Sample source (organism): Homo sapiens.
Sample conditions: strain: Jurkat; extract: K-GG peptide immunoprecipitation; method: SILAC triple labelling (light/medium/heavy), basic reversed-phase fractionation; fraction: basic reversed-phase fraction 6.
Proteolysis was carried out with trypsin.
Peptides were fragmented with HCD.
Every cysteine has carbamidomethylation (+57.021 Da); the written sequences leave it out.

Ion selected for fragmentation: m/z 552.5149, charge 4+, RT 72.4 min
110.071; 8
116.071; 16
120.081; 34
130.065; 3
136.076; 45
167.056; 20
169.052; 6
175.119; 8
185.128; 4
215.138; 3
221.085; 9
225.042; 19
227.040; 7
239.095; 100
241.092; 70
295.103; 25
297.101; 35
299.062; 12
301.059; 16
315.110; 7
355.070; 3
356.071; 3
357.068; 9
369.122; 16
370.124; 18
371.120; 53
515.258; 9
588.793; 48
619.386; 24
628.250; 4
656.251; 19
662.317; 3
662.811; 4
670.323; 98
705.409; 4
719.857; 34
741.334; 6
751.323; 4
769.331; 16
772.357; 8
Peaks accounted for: 175.12 y1 +R, 772.36 y6, 515.26 y8 2+ +TR, 588.79 y9 2+ +F, 670.32 y10 2+ +Y, 719.86 y11 2+ +V, 656.25 b6, 769.33 b7 +L, 751.32 b7-H2O, 628.25 a6, 741.33 a7, 110.07 immonium H, 120.08 immonium F, 136.08 immonium Y
Leading candidate: FCGAGYLVYFTRPMTMHR (prob. 0.90)
Modified residues: only the fixed ones
Formula: C100H147N27O24S3
Calculated mass: 2206.0274 Da
Precursor mass error: +1.4 ppm
Protein: GATOR2 complex protein WDR59 (WDR59, Q6PJI9)